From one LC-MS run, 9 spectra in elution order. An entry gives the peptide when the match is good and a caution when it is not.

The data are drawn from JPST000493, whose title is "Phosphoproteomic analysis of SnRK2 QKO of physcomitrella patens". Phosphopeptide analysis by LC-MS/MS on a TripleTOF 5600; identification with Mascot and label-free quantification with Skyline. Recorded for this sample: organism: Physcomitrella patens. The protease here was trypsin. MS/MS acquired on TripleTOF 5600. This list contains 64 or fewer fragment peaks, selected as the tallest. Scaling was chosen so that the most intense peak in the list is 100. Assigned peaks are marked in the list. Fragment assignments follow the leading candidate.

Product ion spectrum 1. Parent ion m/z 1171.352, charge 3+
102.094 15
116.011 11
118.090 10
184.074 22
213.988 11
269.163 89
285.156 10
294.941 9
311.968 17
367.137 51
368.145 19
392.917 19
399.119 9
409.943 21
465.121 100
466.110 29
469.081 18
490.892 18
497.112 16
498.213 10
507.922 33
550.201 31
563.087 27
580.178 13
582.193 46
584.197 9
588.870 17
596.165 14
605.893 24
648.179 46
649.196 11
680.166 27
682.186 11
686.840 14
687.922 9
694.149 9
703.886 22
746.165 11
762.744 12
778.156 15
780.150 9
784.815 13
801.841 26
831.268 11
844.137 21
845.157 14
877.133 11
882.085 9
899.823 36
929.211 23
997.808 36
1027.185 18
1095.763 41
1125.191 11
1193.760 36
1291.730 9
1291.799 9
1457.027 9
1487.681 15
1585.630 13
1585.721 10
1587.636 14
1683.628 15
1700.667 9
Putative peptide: unassigned

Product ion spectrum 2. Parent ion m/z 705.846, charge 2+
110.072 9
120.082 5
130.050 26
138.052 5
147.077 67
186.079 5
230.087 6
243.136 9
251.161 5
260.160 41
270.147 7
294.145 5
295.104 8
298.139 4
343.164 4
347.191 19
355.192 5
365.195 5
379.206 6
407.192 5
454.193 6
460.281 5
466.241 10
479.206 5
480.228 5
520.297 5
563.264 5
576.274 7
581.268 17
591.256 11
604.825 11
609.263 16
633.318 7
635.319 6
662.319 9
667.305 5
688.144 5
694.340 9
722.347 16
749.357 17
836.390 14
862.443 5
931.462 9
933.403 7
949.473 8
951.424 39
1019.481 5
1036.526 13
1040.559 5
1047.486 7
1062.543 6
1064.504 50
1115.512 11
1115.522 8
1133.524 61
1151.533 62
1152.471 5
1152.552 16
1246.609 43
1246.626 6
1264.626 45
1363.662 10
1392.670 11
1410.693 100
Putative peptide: none found

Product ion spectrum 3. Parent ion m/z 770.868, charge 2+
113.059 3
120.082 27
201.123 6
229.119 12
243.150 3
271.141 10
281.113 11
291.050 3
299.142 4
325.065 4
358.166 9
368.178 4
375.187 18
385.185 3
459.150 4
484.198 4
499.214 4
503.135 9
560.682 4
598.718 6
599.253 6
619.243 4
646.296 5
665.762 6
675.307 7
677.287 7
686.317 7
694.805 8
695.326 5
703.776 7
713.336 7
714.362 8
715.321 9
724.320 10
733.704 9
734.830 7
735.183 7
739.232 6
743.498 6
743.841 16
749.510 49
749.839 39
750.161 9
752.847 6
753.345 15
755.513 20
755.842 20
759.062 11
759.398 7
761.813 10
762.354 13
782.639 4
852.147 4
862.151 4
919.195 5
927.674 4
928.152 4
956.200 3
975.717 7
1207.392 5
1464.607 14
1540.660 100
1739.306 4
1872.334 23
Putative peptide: not identified

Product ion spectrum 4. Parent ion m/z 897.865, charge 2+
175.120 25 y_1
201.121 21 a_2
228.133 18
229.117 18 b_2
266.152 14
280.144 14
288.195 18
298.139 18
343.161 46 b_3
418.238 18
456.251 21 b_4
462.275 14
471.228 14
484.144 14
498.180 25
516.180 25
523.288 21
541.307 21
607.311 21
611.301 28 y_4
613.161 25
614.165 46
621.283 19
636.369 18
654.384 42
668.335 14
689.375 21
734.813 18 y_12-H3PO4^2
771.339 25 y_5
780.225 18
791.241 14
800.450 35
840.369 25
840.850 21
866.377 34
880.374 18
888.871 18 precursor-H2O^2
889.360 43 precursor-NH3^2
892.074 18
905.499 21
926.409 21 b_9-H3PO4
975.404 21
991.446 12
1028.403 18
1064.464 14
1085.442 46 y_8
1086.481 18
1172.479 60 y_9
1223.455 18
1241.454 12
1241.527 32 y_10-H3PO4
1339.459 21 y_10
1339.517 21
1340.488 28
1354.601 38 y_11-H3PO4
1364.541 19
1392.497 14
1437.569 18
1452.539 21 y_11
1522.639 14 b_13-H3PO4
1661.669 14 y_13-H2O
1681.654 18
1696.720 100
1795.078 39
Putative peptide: DLNLS(+79.97)SGEQC(+57.02)C(+57.02)YIR
Estimated confidence: almost certain, 98%

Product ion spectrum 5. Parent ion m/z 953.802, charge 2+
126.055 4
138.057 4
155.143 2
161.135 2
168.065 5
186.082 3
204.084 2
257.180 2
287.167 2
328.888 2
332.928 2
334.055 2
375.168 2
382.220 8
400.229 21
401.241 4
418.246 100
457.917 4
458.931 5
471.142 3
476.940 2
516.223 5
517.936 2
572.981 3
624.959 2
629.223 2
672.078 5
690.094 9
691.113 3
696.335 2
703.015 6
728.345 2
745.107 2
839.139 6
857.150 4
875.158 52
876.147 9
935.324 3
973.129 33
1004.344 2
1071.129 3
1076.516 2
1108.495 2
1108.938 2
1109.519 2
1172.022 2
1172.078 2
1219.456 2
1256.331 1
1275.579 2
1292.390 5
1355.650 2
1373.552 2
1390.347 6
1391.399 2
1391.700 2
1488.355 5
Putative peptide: no confident match

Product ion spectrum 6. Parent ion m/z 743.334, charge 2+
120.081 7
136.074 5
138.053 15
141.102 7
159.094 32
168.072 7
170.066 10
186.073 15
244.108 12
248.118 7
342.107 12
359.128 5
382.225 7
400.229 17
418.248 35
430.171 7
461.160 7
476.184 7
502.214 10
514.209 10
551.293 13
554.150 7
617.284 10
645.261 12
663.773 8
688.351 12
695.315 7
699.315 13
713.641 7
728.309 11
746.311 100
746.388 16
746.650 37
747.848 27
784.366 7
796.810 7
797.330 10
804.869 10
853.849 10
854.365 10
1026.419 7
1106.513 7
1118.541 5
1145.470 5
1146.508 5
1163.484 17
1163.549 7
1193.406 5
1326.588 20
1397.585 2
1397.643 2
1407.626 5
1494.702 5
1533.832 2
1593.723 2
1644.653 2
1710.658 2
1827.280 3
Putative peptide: none found

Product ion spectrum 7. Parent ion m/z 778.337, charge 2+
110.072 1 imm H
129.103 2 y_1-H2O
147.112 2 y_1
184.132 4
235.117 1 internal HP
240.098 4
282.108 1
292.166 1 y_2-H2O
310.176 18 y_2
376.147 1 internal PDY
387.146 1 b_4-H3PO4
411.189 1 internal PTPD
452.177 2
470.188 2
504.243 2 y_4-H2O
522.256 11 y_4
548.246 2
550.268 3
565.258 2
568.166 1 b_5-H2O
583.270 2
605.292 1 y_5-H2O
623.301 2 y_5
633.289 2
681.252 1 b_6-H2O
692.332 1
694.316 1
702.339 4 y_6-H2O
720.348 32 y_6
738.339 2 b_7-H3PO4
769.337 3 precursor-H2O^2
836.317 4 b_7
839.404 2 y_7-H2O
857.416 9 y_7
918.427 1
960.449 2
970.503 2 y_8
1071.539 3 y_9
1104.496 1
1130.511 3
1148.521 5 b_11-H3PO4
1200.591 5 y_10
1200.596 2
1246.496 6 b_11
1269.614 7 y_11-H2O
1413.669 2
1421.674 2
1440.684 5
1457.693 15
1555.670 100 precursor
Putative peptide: S(+79.97)TSETIHPTPDYK
Estimated confidence: about even, 50%
Other contenders: STS(+79.97)ETIHPTPDYK [less likely, 30%]; ST(+79.97)SETIHPTPDYK [less likely, 15%]
The site of the modification is ambiguous.

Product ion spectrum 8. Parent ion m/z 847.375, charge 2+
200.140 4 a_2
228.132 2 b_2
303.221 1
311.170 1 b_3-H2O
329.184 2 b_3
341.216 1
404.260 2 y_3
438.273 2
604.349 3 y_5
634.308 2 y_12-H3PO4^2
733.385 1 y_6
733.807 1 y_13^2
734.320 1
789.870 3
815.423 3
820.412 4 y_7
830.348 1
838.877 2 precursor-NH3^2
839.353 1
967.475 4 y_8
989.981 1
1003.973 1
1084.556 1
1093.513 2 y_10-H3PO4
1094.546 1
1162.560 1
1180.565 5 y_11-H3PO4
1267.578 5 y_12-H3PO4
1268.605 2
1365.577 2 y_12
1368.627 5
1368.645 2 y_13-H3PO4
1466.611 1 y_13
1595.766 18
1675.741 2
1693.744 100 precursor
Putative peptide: NLTSSGS(+79.97)FSEAETRK
Estimated confidence: about even, 45%
Other contenders: NLTSS(+79.97)GSFSEAETRK [about even, 40%]; NLTS(+79.97)SGSFSEAETRK [less likely, 10%]
The site of the modification is ambiguous.

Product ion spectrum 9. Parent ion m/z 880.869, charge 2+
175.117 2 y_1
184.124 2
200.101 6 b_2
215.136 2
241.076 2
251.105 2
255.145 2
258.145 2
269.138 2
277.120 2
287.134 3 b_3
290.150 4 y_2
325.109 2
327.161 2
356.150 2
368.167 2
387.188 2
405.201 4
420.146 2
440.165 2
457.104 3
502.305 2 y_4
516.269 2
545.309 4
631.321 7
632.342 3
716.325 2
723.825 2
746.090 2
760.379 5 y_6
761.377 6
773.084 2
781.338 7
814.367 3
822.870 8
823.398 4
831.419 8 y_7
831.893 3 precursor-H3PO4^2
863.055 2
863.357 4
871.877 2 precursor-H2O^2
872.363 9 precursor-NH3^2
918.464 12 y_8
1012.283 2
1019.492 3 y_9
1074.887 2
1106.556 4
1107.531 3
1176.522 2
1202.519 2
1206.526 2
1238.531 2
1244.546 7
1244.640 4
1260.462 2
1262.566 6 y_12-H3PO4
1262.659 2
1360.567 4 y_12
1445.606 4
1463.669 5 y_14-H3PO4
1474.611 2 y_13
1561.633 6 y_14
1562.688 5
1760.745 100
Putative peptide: AQSNSS(+79.97)STSAEEVLDR
Estimated confidence: about even, 45%
Other contenders: AQSNS(+79.97)SSTSAEEVLDR [less likely, 35%]; AQSNSSS(+79.97)TSAEEVLDR [less likely, 20%]
The site of the modification is ambiguous.